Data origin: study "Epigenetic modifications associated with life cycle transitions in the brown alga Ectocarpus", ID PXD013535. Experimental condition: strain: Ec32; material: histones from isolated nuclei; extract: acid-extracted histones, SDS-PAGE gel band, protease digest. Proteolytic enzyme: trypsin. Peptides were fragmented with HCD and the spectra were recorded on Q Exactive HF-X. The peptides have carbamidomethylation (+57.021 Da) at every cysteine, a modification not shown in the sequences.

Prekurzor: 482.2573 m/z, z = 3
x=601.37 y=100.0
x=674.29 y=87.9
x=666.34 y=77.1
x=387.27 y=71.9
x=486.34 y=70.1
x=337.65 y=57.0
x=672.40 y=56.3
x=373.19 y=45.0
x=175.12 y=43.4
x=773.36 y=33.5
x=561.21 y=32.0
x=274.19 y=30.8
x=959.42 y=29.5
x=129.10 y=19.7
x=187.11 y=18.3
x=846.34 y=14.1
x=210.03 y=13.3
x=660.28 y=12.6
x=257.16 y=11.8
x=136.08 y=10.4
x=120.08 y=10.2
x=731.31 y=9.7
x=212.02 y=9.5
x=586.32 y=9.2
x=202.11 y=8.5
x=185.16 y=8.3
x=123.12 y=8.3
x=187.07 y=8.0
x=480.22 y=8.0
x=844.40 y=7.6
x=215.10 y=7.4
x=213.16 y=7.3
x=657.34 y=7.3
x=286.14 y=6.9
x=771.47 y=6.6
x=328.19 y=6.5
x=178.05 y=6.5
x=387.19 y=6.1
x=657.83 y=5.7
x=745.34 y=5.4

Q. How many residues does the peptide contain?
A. Residue count: 12.

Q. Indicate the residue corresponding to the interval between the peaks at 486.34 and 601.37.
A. The match is aspartate (D): gap 115.03, residue mass 115.03.

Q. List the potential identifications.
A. ICREDVADVLVR
Estimated probability: 99%
Not ruled out: none

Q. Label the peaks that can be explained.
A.
175.12  y1
274.19  y2
387.27  y3
486.34  y4
601.37  y5
672.40  y6
771.47  y7
586.32  y10^2
666.34  y11^2
674.29  b5
337.65  b5^2
773.36  b6
844.40  b7
959.42  b8
480.22  b8^2
257.16  y2-NH3
657.83  y11-NH3^2
185.16  internal VL-CO
187.07  internal AD
187.11  internal DV-CO
213.16  internal VL
215.10  internal DV
286.14  internal DVA
328.19  internal DVL
561.21  internal CRED

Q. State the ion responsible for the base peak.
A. m/z 601.37 corresponds to y5, i.e. the last 5 residues (DVLVR), charge 1+.

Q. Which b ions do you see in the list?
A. b5, b6, b7 and b8.

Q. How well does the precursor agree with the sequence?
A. Since the calculated m/z is 482.2574, the error works out to -0.2 ppm.